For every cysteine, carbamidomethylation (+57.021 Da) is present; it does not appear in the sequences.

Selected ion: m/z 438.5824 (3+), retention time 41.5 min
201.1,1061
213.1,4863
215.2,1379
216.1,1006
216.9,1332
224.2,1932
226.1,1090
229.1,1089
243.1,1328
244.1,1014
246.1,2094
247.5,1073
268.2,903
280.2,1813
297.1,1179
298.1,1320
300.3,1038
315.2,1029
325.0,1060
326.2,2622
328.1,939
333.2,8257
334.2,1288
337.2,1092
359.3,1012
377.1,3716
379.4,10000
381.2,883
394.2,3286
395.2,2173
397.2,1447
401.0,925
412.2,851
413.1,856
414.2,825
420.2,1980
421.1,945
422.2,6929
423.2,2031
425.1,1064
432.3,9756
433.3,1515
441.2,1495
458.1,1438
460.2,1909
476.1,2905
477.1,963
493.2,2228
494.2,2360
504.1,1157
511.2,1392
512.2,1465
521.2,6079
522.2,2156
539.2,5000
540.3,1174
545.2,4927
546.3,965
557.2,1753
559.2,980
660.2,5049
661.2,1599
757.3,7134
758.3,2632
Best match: ELTNVPDIVSVK
Probability correct: 99%
Close rivals: none
Mods: none; Elemental formula: C58H100N14O20; Mass error: +1.2 ppm; Cleavages seen: 8 of 11; Protein: D-3-phosphoglycerate dehydrogenase (serA, P35136)
Matched peaks: 379.4 y7²⁺ | 432.3 y4 | 333.2 y3 | 757.3 y7 | 660.2 y6 | 539.2 b5-H2O | 545.2 y5 | 758.3 y7 13C | 246.1 y2 | 557.2 b5 | 661.2 y6 13C | 433.3 y4 13C | 458.1 b4 | 243.1 b2 | 540.3 b5-H2O 13C | 315.2 y3-H2O | 546.3 y5 13C

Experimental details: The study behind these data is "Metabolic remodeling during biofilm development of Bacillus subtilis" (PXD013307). The specimen is from Bacillus subtilis subsp. subtilis NCIB 3610 = ATCC 6051 = DSM 10. Time-resolved study of metabolic remodeling during pellicle biofilm development in Bacillus subtilis, combining metabolomics, transcriptomics and proteomics. Biofilm cells were sampled at time points from 8 to 32 hours of growth; these runs are proteomic analyses of late biofilm time points. The proteins had been digested by trypsin. The experiment used HCD for fragmentation. Fragment masses are of low resolution, good to about 0.5 m/z.